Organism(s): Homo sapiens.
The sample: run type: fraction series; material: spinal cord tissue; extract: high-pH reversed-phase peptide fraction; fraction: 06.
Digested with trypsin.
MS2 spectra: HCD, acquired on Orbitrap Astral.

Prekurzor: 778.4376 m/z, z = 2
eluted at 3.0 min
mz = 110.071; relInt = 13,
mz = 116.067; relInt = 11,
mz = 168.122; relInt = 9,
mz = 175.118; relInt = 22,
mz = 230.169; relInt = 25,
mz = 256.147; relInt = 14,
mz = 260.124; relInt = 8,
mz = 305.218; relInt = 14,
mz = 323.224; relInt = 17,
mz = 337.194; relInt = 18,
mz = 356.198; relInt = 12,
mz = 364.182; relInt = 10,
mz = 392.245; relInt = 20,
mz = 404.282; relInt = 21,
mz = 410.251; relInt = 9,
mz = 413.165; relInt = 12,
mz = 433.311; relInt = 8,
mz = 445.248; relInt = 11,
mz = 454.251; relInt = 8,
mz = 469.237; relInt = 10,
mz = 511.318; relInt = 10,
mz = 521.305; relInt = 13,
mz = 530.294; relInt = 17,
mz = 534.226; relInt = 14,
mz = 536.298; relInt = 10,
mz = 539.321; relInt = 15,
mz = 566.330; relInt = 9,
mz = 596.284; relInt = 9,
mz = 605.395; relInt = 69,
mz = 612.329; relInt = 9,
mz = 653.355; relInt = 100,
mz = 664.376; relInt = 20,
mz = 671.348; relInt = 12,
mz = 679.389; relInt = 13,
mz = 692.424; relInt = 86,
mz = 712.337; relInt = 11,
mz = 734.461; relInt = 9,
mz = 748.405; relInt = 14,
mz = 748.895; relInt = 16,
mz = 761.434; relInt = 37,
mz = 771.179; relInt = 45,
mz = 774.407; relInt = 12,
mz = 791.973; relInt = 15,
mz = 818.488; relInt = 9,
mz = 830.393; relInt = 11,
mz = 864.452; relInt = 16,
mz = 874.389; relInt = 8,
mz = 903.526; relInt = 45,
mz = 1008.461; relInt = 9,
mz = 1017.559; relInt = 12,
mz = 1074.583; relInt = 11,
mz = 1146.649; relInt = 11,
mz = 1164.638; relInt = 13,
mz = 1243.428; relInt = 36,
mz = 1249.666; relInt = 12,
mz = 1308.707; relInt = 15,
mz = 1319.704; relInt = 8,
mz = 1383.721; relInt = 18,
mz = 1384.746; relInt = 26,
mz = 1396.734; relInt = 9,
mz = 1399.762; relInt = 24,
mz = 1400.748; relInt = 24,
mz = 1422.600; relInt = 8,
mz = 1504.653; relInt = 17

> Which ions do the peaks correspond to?
392.245 = b1, 433.311 = y1-H2O, 511.318 = a2, 521.305 = b2-H2O, 539.321 = b2, 605.395 = y3, 653.355 = b3, 692.424 = y4, 864.452 = b5, 903.526 = y6, 1017.559 = y7, 1164.638 = y8

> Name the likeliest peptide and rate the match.
(tmtpro)-SFNPNSPGK(tmtpro)
Confidence: 98%

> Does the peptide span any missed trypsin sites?
The peptide contains none.

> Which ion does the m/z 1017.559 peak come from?
Peak m/z 1017.559 -> y7: the last 7 residues (NPNSPGK), charge 1+.

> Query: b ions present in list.
b1, b2, b3 and b5.